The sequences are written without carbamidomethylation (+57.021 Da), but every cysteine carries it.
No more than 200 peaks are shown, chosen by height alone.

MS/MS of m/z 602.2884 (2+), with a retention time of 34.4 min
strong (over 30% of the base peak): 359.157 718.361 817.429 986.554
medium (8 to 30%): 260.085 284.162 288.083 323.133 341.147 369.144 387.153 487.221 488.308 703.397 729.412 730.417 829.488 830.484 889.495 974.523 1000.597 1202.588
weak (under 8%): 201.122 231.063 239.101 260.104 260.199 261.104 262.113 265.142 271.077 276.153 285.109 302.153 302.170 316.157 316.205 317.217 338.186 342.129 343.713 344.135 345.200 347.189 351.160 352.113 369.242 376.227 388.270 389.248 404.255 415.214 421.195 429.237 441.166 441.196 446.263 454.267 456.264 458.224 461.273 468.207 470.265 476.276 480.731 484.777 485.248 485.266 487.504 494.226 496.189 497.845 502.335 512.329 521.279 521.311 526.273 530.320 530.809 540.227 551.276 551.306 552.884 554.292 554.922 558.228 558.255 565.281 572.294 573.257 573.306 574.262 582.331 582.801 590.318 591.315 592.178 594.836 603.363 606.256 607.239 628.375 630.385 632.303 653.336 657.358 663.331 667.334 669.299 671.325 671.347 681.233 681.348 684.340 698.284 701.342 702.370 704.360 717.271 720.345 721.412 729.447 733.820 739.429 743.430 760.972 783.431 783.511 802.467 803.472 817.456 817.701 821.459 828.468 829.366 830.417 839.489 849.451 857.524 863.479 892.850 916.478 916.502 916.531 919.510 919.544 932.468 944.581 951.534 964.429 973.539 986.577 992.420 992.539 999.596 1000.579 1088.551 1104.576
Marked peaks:
260.20  y2 +LK
488.31  y4 +LD
302.17  y5²⁺ +D
718.36  y6 +D
817.43  y7 +V
916.50  y8 +V
973.54  y9 +G
1088.55  y10 +N[+0.9840]
231.06  b2 +DN[+0.9840]
288.08  b3 +G
387.15  b4 +V
829.37  b8
701.34  y6-NH3
369.14  b4-H2O
468.21  b5-H2O
260.09  a3
359.16  a4
Best candidate: DN[+0.9840]GVVDDLDLK
Probability correct: 0.98
Modifications: deamidation on N2
Precursor mass error: -3.7 ppm
Explained intensity: 29%
Neutral mass: 1202.562 Da
Order not fixed by the main ion series: L10-K11

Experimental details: Source organism: Brucella abortus. Conditions of this sample: material: cell lysate; extract: Strep-tag affinity pull-down of MpcA (MagStrep XT beads). The digesting enzyme was trypsin. The mass spectrometer used for acquisition was timsTOF Pro.